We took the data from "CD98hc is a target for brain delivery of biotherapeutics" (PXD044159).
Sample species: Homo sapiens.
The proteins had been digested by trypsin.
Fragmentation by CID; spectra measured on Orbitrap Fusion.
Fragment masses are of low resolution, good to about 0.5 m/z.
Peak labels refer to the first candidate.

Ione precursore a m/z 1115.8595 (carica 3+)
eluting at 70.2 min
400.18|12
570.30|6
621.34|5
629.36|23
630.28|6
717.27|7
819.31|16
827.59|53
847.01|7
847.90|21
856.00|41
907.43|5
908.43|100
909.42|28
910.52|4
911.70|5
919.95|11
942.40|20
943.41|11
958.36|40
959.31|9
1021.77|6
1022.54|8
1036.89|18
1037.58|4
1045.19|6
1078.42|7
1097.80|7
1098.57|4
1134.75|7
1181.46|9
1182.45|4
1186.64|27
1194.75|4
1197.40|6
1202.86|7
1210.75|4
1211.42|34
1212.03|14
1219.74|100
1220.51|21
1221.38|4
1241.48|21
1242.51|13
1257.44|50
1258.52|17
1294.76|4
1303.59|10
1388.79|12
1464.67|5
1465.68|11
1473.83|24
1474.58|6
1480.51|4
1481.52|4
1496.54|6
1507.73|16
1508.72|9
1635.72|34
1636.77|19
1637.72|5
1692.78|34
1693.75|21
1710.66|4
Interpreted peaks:
717.27	y7
958.36	y10 +P(ox)GA
1257.44	y13 +P(ox)GE
629.36	y13++
827.59	y17++
1710.66	y18 +G
856.00	y18++
919.95	y19++ +Q
1021.77	y21++ +GF
1219.74	y25++
1388.79	y29++
1473.83	y31++ +P(ox)G
400.18	b2 +(tmt)-GL
570.30	b4 +P(ox)G
908.43	b8
1078.42	b10 +P(ox)G
1303.59	b12 +PQ
1507.73	b14 +GF
1635.72	b15 +Q
1692.78	b16 +G
1045.19	b20++
1194.75	b23++ +P(ox)GE
1464.67	y31-H2O++
819.31	b7-H2O or y17-NH3++
909.42	b8 isotope
959.31	y10 isotope
1258.52	y13 isotope
1508.72	b14 isotope
1636.77	b15 isotope
1693.75	b16 isotope
Best candidate: (tmt)-GLP(ox)GPP(ox)GAP(ox)GPQGFQGPP(ox)GEP(ox)GEP(ox)GASGPM(ox)GPR (35%)
Neutral mass: 3344.557 Da